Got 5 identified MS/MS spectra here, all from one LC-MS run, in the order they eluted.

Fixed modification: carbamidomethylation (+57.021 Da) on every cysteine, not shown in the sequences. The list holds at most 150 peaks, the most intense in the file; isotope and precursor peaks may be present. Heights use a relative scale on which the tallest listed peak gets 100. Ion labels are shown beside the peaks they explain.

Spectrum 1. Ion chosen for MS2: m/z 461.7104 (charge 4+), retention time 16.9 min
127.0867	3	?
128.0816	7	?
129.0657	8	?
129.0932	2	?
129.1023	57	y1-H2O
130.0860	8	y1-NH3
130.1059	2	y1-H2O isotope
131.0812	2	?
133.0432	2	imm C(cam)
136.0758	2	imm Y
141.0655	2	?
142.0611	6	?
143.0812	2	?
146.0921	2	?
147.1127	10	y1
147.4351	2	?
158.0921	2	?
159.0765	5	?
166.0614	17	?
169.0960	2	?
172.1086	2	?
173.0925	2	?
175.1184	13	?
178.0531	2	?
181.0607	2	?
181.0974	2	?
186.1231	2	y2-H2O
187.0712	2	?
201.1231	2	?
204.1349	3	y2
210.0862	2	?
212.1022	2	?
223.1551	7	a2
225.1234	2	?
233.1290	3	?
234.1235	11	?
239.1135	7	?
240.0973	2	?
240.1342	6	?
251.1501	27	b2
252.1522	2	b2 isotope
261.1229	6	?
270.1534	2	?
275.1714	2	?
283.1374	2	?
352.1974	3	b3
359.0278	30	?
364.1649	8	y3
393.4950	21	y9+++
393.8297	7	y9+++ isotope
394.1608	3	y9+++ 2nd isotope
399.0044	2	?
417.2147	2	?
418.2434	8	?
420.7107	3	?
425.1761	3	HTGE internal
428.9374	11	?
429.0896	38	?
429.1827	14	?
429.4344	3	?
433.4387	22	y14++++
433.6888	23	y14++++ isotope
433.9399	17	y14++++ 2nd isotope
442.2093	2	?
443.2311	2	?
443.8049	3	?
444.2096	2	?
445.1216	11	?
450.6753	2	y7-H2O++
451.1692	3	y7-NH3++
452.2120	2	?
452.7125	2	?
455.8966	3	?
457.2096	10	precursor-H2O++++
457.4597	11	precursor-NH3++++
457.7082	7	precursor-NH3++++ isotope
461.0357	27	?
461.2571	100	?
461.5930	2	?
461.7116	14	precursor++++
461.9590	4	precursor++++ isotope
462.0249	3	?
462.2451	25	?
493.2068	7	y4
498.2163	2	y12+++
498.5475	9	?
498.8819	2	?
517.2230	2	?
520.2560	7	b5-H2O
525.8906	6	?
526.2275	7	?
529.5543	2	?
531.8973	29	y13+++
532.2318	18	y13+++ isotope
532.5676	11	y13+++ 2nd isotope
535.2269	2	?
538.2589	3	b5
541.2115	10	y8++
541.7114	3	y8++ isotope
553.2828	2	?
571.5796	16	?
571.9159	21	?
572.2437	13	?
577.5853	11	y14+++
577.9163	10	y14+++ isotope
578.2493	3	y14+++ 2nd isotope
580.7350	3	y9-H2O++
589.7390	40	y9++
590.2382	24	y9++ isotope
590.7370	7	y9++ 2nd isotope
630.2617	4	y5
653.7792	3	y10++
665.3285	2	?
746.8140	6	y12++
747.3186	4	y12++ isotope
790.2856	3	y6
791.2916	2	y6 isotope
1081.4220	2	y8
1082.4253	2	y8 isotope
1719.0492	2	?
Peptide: IHTGEKPYQCHECGK
How sure: 99%
PTMs: only the fixed ones | Monoisotopic mass: 1842.8141 Da | Explained intensity: 49% | Order not fixed by the main ion series: G4-E5, Y8-Q9

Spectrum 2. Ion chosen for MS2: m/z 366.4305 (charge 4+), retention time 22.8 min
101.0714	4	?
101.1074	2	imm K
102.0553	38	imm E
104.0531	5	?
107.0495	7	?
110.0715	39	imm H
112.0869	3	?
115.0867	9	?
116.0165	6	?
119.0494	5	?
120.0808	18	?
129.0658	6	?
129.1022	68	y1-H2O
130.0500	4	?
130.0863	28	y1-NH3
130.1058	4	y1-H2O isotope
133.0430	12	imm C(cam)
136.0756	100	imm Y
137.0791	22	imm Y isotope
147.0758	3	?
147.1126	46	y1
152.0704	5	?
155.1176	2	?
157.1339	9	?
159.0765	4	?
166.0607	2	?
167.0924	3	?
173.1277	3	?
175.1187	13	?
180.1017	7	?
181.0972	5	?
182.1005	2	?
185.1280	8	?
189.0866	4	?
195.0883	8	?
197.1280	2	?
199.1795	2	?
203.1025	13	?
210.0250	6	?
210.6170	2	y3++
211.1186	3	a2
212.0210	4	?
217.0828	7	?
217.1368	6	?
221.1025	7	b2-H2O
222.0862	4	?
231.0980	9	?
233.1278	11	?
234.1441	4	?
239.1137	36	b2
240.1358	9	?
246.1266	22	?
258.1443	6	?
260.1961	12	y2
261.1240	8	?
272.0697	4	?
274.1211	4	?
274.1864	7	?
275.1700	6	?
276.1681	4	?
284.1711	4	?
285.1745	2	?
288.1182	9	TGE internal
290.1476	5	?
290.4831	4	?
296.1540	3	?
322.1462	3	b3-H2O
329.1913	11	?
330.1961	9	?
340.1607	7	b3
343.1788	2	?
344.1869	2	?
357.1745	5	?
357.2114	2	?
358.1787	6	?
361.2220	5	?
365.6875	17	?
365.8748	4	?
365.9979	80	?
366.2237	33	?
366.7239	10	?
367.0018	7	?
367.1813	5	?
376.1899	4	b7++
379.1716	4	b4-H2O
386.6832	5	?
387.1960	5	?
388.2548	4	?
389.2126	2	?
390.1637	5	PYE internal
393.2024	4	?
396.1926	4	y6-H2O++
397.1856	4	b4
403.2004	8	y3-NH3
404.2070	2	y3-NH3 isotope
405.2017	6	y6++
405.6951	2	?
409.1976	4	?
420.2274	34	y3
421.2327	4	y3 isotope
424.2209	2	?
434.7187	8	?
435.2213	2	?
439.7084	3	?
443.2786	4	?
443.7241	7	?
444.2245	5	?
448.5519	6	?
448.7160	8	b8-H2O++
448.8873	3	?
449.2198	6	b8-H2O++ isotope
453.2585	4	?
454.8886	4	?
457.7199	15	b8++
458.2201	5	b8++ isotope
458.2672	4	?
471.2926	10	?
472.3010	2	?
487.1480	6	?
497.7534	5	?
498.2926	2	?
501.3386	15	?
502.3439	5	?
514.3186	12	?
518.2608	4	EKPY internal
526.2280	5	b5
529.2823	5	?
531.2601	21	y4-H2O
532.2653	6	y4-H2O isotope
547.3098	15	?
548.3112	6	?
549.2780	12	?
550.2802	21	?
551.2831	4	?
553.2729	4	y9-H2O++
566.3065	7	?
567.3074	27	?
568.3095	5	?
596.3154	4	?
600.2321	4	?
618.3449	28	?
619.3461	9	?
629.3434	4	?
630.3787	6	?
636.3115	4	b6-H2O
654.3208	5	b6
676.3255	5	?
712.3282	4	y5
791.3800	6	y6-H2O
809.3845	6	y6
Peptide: THTGEKPYECIK
How sure: 99%
PTMs: only the fixed ones | Monoisotopic mass: 1461.6922 Da | Explained intensity: 43% | Order not fixed by the main ion series: T1-H2

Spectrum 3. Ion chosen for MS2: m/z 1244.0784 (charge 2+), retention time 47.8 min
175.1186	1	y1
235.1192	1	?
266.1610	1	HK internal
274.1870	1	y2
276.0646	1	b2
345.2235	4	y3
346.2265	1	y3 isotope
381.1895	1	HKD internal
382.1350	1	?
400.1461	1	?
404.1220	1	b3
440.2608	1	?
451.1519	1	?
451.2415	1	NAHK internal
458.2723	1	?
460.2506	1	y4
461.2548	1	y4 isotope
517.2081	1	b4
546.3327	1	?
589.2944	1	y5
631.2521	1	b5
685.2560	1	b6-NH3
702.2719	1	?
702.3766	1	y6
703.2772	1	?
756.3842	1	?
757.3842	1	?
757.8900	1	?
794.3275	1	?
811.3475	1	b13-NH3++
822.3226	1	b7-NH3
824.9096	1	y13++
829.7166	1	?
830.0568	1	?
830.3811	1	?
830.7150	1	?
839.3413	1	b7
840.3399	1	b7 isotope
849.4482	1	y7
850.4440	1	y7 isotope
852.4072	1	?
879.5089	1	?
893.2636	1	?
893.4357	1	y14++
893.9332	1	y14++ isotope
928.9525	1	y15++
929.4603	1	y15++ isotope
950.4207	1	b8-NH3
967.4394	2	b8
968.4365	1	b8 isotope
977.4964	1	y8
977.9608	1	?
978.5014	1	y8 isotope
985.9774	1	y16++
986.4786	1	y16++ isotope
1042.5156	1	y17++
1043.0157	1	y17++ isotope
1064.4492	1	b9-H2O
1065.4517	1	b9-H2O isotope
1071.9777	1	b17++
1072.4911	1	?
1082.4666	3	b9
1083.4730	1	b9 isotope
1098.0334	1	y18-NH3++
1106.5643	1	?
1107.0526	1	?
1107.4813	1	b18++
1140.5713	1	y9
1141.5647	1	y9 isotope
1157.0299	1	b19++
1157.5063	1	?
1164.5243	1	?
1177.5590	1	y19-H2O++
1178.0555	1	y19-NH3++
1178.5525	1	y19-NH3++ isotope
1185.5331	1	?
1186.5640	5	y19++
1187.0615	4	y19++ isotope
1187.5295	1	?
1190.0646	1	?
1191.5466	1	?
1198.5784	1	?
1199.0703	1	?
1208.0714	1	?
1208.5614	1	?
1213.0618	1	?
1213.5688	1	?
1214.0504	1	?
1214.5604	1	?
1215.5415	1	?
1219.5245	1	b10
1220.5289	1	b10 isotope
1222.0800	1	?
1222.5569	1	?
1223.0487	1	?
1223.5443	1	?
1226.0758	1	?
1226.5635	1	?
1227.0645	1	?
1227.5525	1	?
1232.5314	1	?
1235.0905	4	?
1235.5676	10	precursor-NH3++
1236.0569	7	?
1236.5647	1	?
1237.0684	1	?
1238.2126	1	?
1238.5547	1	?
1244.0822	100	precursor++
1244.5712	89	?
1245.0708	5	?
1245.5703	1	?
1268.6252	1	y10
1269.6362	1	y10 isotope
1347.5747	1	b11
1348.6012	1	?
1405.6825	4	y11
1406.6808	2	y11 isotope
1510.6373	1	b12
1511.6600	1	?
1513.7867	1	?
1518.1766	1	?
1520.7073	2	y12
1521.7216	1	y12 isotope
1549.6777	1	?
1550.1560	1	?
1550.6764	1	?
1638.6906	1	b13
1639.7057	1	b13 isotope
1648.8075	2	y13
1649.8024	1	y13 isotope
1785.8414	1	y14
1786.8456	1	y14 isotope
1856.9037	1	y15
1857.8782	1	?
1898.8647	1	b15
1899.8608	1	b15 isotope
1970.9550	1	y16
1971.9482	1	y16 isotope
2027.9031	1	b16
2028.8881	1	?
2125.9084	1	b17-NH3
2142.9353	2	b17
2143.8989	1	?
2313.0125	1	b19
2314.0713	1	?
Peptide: DCQLNAHKDHQYQFLEDAVR
How sure: 99%
PTMs: only the fixed ones | Monoisotopic mass: 2486.1397 Da | Explained intensity: 59% | Order not fixed by the main ion series: none

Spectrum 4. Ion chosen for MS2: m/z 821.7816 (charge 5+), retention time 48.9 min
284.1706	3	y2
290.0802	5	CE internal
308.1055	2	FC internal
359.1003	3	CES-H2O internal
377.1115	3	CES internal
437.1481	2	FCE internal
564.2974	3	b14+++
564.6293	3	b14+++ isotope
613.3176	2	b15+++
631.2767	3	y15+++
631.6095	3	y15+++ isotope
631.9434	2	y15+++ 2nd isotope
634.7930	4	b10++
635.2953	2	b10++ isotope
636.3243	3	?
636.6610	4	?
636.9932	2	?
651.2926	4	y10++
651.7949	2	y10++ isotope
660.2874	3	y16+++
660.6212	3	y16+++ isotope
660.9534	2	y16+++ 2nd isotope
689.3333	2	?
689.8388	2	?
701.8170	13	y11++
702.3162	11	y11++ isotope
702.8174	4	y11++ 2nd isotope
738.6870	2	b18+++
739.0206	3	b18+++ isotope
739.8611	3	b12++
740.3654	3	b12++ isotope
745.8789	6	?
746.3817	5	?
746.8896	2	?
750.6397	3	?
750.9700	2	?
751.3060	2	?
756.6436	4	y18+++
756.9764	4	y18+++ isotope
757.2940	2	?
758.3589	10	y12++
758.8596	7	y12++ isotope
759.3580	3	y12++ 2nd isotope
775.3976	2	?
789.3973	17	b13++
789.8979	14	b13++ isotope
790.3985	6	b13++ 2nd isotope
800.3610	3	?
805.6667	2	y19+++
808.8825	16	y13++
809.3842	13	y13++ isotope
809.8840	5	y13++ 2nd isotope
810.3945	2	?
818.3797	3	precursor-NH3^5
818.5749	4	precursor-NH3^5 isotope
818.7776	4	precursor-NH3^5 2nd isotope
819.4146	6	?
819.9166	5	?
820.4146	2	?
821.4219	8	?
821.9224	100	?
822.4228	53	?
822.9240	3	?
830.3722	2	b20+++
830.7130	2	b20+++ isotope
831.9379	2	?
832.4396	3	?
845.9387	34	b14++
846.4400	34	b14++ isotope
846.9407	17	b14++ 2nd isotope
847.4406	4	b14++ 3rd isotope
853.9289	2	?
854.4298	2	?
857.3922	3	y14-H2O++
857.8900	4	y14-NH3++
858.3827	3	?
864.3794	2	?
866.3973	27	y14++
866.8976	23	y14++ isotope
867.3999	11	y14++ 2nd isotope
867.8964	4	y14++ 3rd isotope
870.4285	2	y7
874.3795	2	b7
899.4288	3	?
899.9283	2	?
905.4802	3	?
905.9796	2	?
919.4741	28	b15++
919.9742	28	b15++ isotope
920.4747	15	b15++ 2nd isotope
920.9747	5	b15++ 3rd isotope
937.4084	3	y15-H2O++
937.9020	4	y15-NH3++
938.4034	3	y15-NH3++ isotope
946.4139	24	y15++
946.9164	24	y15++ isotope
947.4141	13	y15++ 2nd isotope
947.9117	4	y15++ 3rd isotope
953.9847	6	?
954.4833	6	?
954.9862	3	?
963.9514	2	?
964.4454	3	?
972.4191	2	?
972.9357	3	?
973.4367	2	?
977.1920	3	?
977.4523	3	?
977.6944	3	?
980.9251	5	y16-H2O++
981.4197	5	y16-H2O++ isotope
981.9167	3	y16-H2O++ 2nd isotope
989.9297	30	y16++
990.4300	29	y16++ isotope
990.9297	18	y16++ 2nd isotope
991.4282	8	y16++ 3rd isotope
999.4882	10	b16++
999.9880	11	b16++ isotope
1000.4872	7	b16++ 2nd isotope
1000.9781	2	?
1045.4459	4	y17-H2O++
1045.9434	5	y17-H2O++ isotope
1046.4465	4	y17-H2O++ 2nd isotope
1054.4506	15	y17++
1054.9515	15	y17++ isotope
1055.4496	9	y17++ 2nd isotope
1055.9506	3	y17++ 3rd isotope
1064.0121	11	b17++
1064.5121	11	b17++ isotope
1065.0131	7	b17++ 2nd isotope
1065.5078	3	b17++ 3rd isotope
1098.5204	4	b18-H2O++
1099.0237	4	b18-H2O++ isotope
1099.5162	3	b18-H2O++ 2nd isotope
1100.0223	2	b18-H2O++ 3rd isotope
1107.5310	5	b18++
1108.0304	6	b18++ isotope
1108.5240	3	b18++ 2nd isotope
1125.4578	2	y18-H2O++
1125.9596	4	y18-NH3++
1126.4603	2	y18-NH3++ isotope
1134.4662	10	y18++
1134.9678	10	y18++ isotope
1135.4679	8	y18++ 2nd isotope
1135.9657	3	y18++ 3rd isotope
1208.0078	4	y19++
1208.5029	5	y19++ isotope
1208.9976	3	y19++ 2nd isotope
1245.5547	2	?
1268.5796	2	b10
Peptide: TVYCNVHKHEPLVLFCESCDTLTCRDCQLNAHK
How sure: 99%
PTMs: only the fixed ones | Monoisotopic mass: 4103.8533 Da | Explained intensity: 74% | Order not fixed by the main ion series: T1-H7, K8-E10, P11-L12, C24-D26, C27-A31, H32-K33

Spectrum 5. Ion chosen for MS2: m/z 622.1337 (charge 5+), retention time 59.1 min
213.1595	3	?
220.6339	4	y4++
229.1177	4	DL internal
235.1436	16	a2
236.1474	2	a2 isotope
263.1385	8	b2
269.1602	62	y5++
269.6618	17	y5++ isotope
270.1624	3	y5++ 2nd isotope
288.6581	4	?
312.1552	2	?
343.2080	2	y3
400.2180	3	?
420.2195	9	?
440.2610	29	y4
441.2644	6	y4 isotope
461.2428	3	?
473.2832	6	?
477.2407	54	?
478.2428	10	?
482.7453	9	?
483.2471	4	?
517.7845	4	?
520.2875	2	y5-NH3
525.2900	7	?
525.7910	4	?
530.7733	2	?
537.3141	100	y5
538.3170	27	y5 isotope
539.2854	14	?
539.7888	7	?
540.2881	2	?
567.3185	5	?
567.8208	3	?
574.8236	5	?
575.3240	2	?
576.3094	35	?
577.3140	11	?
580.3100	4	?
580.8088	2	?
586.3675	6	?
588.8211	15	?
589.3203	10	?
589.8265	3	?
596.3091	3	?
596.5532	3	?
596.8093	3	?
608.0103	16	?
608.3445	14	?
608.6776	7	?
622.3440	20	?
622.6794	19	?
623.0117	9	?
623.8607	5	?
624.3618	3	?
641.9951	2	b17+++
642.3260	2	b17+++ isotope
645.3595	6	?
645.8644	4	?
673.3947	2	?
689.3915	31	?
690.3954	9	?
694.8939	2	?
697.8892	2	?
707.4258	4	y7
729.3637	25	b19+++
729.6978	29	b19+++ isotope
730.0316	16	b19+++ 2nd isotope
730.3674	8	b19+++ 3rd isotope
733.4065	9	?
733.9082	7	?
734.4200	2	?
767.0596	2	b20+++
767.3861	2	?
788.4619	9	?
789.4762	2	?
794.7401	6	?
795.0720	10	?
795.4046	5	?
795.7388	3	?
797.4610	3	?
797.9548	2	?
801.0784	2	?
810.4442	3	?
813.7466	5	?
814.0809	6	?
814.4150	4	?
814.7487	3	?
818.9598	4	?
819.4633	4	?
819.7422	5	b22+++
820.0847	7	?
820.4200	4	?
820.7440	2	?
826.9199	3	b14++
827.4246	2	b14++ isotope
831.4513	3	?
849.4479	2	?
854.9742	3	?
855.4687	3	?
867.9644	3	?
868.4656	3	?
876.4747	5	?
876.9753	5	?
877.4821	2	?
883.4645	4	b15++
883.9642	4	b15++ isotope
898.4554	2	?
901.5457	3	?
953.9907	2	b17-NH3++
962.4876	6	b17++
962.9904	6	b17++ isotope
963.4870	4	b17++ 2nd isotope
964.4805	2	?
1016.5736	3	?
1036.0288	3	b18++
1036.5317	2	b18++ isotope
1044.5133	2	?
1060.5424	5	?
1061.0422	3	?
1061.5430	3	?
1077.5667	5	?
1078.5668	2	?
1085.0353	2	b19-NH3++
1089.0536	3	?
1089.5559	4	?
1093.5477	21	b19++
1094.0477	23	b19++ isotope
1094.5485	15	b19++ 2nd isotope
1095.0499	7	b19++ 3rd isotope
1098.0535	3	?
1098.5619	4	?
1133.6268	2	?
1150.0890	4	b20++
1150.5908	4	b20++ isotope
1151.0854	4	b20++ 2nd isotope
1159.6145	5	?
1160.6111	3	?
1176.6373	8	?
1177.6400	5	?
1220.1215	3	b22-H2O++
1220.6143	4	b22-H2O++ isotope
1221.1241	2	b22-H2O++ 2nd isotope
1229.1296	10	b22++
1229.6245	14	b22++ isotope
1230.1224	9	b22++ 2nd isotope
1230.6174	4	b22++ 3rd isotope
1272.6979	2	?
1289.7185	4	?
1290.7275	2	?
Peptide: VYEGERPLTKDNHLLGTFDLTGIPPAPR
How sure: 99%
PTMs: none | Monoisotopic mass: 3105.6247 Da | Explained intensity: 47% | Order not fixed by the main ion series: V1-Y2, E3-L14, G16-T17, A26-R28

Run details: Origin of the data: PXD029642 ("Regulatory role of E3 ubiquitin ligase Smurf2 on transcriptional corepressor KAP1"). Derived from Homo sapiens. HEK293T cells co-transfected (PEI); NP-40 lysis; anti-FLAG (or anti-MYC) immunoprecipitation; urea elution; LC-MS/MS on Q Exactive; Proteome Discoverer searches including GlyGly (ubiquitin remnant) and phospho modifications. Conditions of this sample: strain: HEK293T; material: cells; genotype: FLAG-KAP1 overexpression. enzyme=trypsin. Note that the data were acquired on Q Exactive with HCD fragmentation.